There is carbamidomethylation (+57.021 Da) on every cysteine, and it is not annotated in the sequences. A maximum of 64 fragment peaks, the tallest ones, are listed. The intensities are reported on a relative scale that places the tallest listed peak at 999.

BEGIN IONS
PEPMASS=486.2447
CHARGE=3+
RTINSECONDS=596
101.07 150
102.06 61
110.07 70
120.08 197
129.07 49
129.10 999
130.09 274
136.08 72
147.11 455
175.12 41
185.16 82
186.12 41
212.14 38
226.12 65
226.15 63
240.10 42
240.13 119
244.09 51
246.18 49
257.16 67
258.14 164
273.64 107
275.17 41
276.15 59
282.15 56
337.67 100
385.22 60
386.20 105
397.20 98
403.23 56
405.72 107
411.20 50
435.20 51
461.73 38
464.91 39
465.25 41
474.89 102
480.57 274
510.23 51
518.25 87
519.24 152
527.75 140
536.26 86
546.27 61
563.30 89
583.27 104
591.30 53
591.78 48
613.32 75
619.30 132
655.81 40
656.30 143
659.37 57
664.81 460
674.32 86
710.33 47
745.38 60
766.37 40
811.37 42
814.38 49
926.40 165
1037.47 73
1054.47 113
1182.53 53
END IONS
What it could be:
* KYRDQFTDQQK	very high, 99%
Modifications: none; Precursor error: +1.1 ppm; Explained intensity: 71%; Bond coverage: 8 of 10; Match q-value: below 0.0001; Neutral mass: 1455.712 Da
Assigned peaks: 101.07 [Imm-Q] | 120.08 [Imm-F] | 129.10 [y1-H2O] | 130.09 [y1-NH3] | 136.08 [Imm-Y] | 147.11 [y1] | 244.09 [int. DQ] | 257.16 [y2-H2O] | 258.14 [y2-NH3] | 273.64 [b4-NH3 2+] | 275.17 [y2] | 282.15 [b4 2+] | 337.67 [b5-NH3 2+] | 385.22 [y3-H2O] | 386.20 [y3-NH3] | 403.23 [y3] | 411.20 [b6-NH3 2+] | 435.20 [int. YRD] | 461.73 [b7-NH3 2+] | 480.57 [parent-NH3 3+] | 518.25 [y4] | 519.24 [b8-NH3 2+] | 527.75 [b8 2+] | 546.27 [b4-NH3] | 563.30 [b4] | 583.27 [b9-NH3 2+] | 591.78 [b9 2+] | 619.30 [y5] | 655.81 [b10 2+] | 656.30 [y10-NH3 2+] | 664.81 [y10 2+] | 674.32 [b5-NH3] | 766.37 [y6] | 1037.47 [b8-NH3]

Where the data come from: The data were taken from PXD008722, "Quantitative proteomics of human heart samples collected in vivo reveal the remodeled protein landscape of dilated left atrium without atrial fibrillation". The sample was taken from Homo sapiens. Sample details: material: right atrium biopsy; clinical group: mitral valve regurgitation; fraction: 6. Proteins were proteolysed with trypsin. The instrument in this experiment was Q Exactive; ions were fragmented by HCD.